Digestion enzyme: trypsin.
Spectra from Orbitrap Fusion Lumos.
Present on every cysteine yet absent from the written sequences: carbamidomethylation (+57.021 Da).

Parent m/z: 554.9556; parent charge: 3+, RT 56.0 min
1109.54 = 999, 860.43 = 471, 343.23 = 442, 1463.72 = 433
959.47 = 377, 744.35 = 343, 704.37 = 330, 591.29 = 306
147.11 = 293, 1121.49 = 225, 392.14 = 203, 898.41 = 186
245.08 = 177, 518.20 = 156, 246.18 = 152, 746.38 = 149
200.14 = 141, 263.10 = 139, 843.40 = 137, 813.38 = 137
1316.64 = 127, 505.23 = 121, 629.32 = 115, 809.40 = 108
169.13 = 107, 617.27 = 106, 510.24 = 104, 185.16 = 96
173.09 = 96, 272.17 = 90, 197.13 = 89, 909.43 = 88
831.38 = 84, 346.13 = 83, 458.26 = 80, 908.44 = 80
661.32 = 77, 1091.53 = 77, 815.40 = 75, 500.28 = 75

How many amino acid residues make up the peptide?
A total of 14 residues.

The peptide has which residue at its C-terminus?
Lysine, symbol K.

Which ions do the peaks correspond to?
y1 147.11
b2 200.14
y2 246.18
y3 343.23
internal-FDE 392.14
y4 458.26
internal-NCKD 518.20
b6 704.37
y6 746.38
y7-NH3 843.40
y7 860.43
y11 1316.64
y12 1463.72

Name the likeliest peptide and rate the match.
AKFDEIVNCKDPVK
P(correct): 99%
Other candidates: none found
Probably mixed in: TRLEEDSQLTEDVK [z=3] - b4 500.28, b5 629.32, b6 744.35, b7 831.38